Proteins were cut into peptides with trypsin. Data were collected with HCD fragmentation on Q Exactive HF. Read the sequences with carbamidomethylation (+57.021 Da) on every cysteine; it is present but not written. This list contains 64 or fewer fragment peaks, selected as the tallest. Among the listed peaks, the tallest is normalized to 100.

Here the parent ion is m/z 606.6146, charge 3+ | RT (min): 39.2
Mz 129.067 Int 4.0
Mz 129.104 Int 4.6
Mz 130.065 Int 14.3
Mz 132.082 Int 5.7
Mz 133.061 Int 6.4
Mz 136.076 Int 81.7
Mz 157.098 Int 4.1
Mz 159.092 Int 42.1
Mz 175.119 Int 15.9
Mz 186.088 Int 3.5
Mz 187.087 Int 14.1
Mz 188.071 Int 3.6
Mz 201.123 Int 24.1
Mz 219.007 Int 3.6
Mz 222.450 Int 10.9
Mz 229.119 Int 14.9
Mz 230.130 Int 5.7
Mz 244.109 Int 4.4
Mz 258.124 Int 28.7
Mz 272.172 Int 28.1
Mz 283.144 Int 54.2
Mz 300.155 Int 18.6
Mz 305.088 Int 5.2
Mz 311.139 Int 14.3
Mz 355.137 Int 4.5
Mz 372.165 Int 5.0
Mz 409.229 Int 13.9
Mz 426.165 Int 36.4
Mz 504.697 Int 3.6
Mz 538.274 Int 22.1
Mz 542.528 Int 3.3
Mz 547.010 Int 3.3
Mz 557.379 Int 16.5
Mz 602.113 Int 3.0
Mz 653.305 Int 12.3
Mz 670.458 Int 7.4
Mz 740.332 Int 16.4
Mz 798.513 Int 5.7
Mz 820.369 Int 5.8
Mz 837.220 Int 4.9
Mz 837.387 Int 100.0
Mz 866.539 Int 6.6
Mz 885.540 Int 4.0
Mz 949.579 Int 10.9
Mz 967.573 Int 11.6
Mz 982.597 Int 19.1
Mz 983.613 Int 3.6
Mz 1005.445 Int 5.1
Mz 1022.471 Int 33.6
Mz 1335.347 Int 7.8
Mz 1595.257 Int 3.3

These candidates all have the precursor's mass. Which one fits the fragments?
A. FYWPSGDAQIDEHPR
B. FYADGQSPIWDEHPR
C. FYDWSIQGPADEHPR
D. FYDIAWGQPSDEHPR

D, FYDIAWGQPSDEHPR. Matched b and y ions by option: 6 for A, 6 for B, 7 for C and 10 for D.

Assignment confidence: 99%
Peak annotations:
175.119	y1
272.172	y2
409.229	y3
538.274	y4
653.305	y5
740.332	y6
837.387	y7
1022.471	y9
311.139	b2
426.165	b3
820.369	y7-NH3
1005.445	y9-NH3
283.144	a2
186.088	internal GQ
201.123	internal DI-CO
229.119	internal DI
230.130	internal AW-CO
244.109	internal WG
258.124	internal AW
300.155	internal DIA
372.165	internal WGQ
136.076	imm(Y)
159.092	imm(W)